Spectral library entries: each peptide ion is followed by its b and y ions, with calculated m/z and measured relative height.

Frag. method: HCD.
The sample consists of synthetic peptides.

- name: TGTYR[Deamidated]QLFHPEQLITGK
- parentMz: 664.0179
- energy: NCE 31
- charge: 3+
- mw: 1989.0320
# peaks
147.113[22] (y1)
159.076[29] (b2)
204.134[32] (y2)
260.124[23] (b3)
305.182[46] (y3)
418.266[13] (y4)
443.256[32] (y8 2+)
511.785[16] (y9 2+)
585.319[11] (y10 2+)
641.861[23] (y11 2+)
659.409[12] (y6)
666.323[4] (b11 2+)
705.891[65] (y12 2+)
784.433[20] (y13 2+)
865.965[15] (y14 2+)
885.504[100] (y8)
916.489[5] (y15 2+)
1022.563[20] (y9)
1169.631[14] (y10)

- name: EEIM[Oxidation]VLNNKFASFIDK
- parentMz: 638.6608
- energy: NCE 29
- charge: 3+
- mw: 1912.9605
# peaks
147.113[16] (y1)
259.092[34] (b2)
262.140[33] (y2)
375.224[7] (y3)
478.266[9] (y8 2+)
522.292[5] (y4)
535.287[7] (y9 2+)
592.309[36] (y10 2+)
609.324[27] (y5)
648.851[81] (y11 2+)
680.361[33] (y6)
698.385[86] (y12 2+)
771.903[100] (y13 2+)
827.430[55] (y7)
828.445[66] (y14 2+)
955.525[5] (y8)
1183.611[8] (y10)

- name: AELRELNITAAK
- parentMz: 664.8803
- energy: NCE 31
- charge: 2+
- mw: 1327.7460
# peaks
147.113[53] (y1)
201.087[10] (b2)
218.150[63] (y2)
289.187[38] (y3)
314.171[2] (b3)
390.235[30] (y4)
413.725[17] (b7 2+)
470.272[17] (b4)
520.790[21] (b9 2+)
556.309[12] (b10 2+)
564.840[100] (y10 2+)
591.828[3] (b11 2+)
599.315[4] (b5)
617.362[6] (y6)
629.362[2] (y11 2+)
712.399[9] (b6)
730.446[4] (y7)
826.442[45] (b7)
859.488[6] (y8)
939.526[27] (b8)
1040.573[24] (b9)
1111.611[43] (b10)
1182.648[39] (b11)

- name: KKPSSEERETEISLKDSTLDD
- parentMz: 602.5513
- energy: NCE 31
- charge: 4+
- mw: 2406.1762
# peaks
129.102[50] (b2 2+)
134.045[74] (y1)
249.072[100] (y2)
257.197[43] (b2)
434.549[2] (b11 3+)
586.799[3] (b10 2+)
619.990[9] (b16 3+)
651.320[52] (b11 2+)
682.683[14] (b18 3+)
707.862[26] (b12 2+)
720.378[4] (b19 3+)
751.378[20] (b13 2+)
758.720[32] (b20 3+)
793.357[3] (y7)
807.920[30] (b14 2+)
871.968[10] (b15 2+)
906.441[4] (y8)
929.481[16] (b16 2+)
993.474[9] (y9)

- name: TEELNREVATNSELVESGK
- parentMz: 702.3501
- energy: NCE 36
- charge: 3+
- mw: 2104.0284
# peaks
147.113[19] (y1)
204.134[32] (y2)
231.098[100] (b2)
291.166[90] (y3)
360.140[27] (b3)
372.188[6] (b6 2+)
420.209[68] (y4)
436.709[16] (b7 2+)
486.243[5] (b8 2+)
519.277[53] (y5)
521.762[2] (b9 2+)
632.361[49] (y6)
743.368[17] (b6)
761.404[27] (y7)
816.913[10] (y15 2+)
848.436[36] (y8)
872.411[46] (b7)
937.976[23] (y17 2+)
962.479[18] (y9)
971.479[29] (b8)
979.969[2] (b18 2+)
1002.498[4] (y18 2+)
1042.516[33] (b9)
1063.527[15] (y10)
1134.564[11] (y11)
1143.564[10] (b10)
1257.607[4] (b11)
1344.639[2] (b12)

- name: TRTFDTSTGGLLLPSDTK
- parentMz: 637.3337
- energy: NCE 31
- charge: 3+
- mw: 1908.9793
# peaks
147.113[2] (y1)
248.160[11] (y2)
274.140[6] (y5 2+)
330.682[2] (y6 2+)
361.677[2] (b6 2+)
363.187[4] (y3)
450.219[5] (y4)
484.228[1] (b9 2+)
506.272[2] (b4)
512.738[5] (b10 2+)
547.272[100] (y5)
569.280[3] (b11 2+)
621.299[11] (b5)
625.822[1] (b12 2+)
660.356[44] (y6)
722.347[8] (b6)
773.440[33] (y7)
809.379[7] (b7)
882.444[1] (b17 2+)
886.524[3] (y8)
910.427[4] (b8)
943.546[6] (y9)
967.448[4] (b9)
1000.567[8] (y10)
1024.469[37] (b10)
1137.553[22] (b11)
1250.638[8] (b12)

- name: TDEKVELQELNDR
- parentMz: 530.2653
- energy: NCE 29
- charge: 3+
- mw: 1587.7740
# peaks
175.119[16] (y1)
217.082[43] (b2)
259.140[5] (y4 2+)
290.146[5] (y2)
404.189[41] (y3)
408.211[17] (b7 2+)
472.240[10] (b8 2+)
517.273[62] (y4)
573.288[6] (b5)
622.336[11] (y10 2+)
646.315[100] (y5)
686.857[26] (y11 2+)
702.330[42] (b6)
744.370[27] (y12 2+)
774.374[29] (y6)
815.415[28] (b7)
887.458[5] (y7)
943.473[5] (b8)
1016.501[5] (y8)
1072.516[5] (b9)
1115.569[5] (y9)

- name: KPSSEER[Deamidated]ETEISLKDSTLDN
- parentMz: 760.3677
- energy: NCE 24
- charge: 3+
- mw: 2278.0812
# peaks
133.061[66] (y1)
226.155[16] (b2)
248.088[62] (y2)
361.172[14] (y3)
587.765[34] (b10 2+)
644.307[26] (b11 2+)
687.823[8] (b12 2+)
792.373[23] (y7)
808.412[8] (b14 2+)
905.457[21] (y8)
909.442[8] (b16 2+)
959.966[26] (b17 2+)
992.490[49] (y9)
1016.508[56] (b18 2+)
1074.021[100] (b19 2+)
1105.573[21] (y10)
1174.522[20] (b10)
1287.606[8] (b11)
1487.722[7] (b13)

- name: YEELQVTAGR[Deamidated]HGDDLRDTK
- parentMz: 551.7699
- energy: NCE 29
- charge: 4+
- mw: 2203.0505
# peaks
147.113[9] (y1)
248.160[70] (y2)
293.113[59] (b2)
363.187[29] (y3)
422.156[34] (b3)
481.571[20] (y13 3+)
514.594[4] (y14 3+)
535.240[29] (b4)
594.975[9] (y16 3+)
635.810[30] (y11 2+)
637.989[20] (y17 3+)
663.298[41] (b5)
671.329[62] (y12 2+)
671.823[35] (b12 2+)
681.003[9] (y18 3+)
721.853[100] (y13 2+)
762.367[12] (b6)
771.387[48] (y14 2+)
835.416[18] (y15 2+)

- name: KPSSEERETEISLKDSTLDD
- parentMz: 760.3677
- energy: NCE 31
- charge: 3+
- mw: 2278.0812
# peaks
134.045[4] (y1)
226.155[12] (b2)
249.072[20] (y2)
362.156[3] (y3)
472.228[3] (b8 2+)
522.751[2] (b9 2+)
529.262[2] (b5)
550.235[3] (y5)
587.273[9] (b10 2+)
643.815[10] (b11 2+)
665.262[2] (y6)
687.331[12] (b12 2+)
743.873[18] (b13 2+)
793.357[7] (y7)
807.920[14] (b14 2+)
811.399[3] (y14 2+)
865.434[13] (b15 2+)
875.921[4] (y15 2+)
908.950[9] (b16 2+)
959.474[6] (b17 2+)
983.958[11] (y17 2+)
993.474[12] (y9)
1016.016[14] (b18 2+)
1027.474[39] (y18 2+)
1044.496[3] (b9)
1076.000[100] (y19 2+)
1106.558[4] (y10)

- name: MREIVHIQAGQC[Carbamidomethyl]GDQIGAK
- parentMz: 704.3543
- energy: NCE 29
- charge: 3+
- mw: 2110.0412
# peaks
147.113[15] (y1)
218.150[3] (y2)
275.171[32] (y3)
383.705[99] (b6 2+)
388.255[9] (y4)
440.247[43] (b7 2+)
504.276[100] (b8 2+)
516.314[15] (y5)
530.276[4] (b4)
539.795[45] (b9 2+)
552.759[3] (y11 2+)
568.306[16] (b10 2+)
616.788[4] (y12 2+)
629.344[33] (b5)
631.341[3] (y6)
632.335[25] (b11 2+)
673.330[5] (y13 2+)
688.362[17] (y7)
712.350[9] (b12 2+)
741.860[11] (y14 2+)
766.403[63] (b6)
798.375[23] (b14 2+)
848.393[25] (y8)
862.404[31] (b15 2+)
879.487[23] (b7)
912.457[3] (y17 2+)
918.946[4] (b16 2+)
976.452[5] (y9)
982.975[4] (b18 2+)
1007.545[4] (b8)
1033.473[41] (y10)
1104.510[54] (y11)
1232.569[28] (y12)
1345.653[3] (y13)

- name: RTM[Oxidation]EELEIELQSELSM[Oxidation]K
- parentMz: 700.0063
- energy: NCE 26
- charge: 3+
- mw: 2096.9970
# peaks
147.113[6] (y1)
294.148[9] (y2)
332.142[5] (b5 2+)
381.180[34] (y3)
388.684[8] (b6 2+)
419.702[7] (y7 2+)
453.205[28] (b7 2+)
476.244[16] (y8 2+)
494.264[19] (y4)
509.747[32] (b8 2+)
534.234[3] (b4)
540.766[2] (y9 2+)
574.269[50] (b9 2+)
597.308[6] (y10 2+)
623.307[18] (y5)
630.811[14] (b10 2+)
663.277[17] (b5)
694.840[5] (b11 2+)
710.339[76] (y6)
738.356[10] (b12 2+)
776.361[26] (b6)
802.877[2] (b13 2+)
838.398[54] (y7)
859.419[2] (b14 2+)
905.403[100] (b7)
951.482[38] (y8)
1018.487[39] (b8)
1080.524[24] (y9)
1147.530[64] (b9)
1193.608[6] (y10)
1260.614[12] (b10)
1322.651[2] (y11)
1388.673[1] (b11)